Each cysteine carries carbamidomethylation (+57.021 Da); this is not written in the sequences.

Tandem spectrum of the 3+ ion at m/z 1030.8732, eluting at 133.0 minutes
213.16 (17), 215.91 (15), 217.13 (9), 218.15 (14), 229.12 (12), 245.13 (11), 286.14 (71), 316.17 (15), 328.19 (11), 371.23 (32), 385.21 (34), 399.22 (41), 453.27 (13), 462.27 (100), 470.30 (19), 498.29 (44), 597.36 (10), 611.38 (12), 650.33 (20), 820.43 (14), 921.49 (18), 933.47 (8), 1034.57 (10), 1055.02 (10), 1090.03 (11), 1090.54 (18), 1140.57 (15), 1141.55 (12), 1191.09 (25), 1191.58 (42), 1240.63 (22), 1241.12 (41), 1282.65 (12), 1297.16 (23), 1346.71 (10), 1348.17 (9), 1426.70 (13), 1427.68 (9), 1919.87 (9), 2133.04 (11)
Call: GLDIVIVTTANTDEESRELLTGLGMPFAK - 90%
Modifications: none
Calculated monoisotopic mass: 3089.5955 Da
Mass error: +0.7 ppm
Species: Streptococcus mutans
Neutral mass: 3089.598 Da
Order not fixed by the main ion series: G1-D3, A10-L19, G22-L23, G24-M25, P26-F27, A28-K29
Fragment annotation:
218.15 → y2
462.27 → y4
650.33 → y6
820.43 → y8
921.49 → y9
1034.57 → y10
1090.03 → y20++
1140.57 → y21++
1191.09 → y22++
1240.63 → y23++
1297.16 → y24++
1346.71 → y25++
286.14 → b3
399.22 → b4
498.29 → b5
611.38 → b6
371.23 → a4
470.30 → a5
213.16 → IV internal
217.13 → PF-CO internal
229.12 → LD internal
245.13 → PF internal
316.17 → PFA internal
328.19 → DIV internal

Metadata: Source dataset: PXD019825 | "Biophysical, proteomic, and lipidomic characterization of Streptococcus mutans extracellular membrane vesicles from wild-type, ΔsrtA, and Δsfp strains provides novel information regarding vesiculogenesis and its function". The sample comes from Streptococcus mutans serotype C. Sample details: material: cytoplasmic membrane; medium: Terleckyj defined medium; genotype: srtA deletion. Proteolysis: trypsin. Instrument for these spectra: Q Exactive HF.